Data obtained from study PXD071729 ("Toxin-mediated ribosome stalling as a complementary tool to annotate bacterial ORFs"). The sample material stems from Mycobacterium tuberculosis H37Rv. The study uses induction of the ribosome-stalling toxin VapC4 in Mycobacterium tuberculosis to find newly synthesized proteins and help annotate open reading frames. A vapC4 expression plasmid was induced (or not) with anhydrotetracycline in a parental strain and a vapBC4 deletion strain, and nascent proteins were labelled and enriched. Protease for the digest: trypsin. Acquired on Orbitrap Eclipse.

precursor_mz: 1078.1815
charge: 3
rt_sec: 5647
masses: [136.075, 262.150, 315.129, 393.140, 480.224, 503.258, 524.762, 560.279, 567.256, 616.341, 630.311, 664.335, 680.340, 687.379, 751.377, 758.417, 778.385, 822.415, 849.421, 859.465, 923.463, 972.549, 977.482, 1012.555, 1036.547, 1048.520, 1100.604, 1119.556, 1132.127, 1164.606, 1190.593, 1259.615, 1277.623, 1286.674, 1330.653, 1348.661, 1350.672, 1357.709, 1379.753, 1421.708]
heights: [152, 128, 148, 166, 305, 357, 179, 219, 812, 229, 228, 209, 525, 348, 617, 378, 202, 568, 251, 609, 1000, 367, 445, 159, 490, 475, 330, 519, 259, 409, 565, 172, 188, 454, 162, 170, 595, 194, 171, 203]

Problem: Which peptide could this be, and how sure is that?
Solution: VNEALHNAQAAASAYNDAAGEQLTAALSAM(+15.99)SR [99%]

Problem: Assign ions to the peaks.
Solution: 923.463: y_9+ | 567.256: y_5+ | 751.377: y_7+ | 859.465: y_9-CH4SO+ | 1350.672: y_13+ | 822.415: y_8+ | 1190.593: b_12+ | 680.340: y_6+ | 1119.556: b_11+ | 1036.547: y_10+ | 1048.520: b_10+ | 1286.674: y_13-CH4SO+ | 977.482: b_9+ | 1164.606: y_11+ | 758.417: y_8-CH4SO+ | 972.549: y_10-CH4SO+ | 503.258: y_5-CH4SO+ | 687.379: y_7-CH4SO+ | 1100.604: y_11-CH4SO+ | 480.224: y_4+ | 849.421: b_8+ | 616.341: y_6-CH4SO+ | 630.311: b_13-H2O++ | 560.279: b_11++ | 1421.708: y_14+ | 778.385: b_7+ | 1357.709: y_14-CH4SO+ | 1277.623: b_13+ | 524.762: b_10++ | 1259.615: b_13-H2O+ | 1348.661: b_14+ | 393.140: internal YND | 1330.653: b_14-H2O+ | 136.075: imm(Y) | 315.129: internal NEA | 262.150: y_2+

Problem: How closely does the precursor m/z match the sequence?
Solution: m/z calculated: 1078.1811. Resulting error: +0.4 ppm.

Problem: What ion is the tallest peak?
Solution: m/z: 923.463 | Ion: y_9+ | Description: the last 9 residues (TAALSAMSR), charge 1+

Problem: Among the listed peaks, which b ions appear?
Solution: b7, b8, b9, b10, b11, b12, b13 and b14.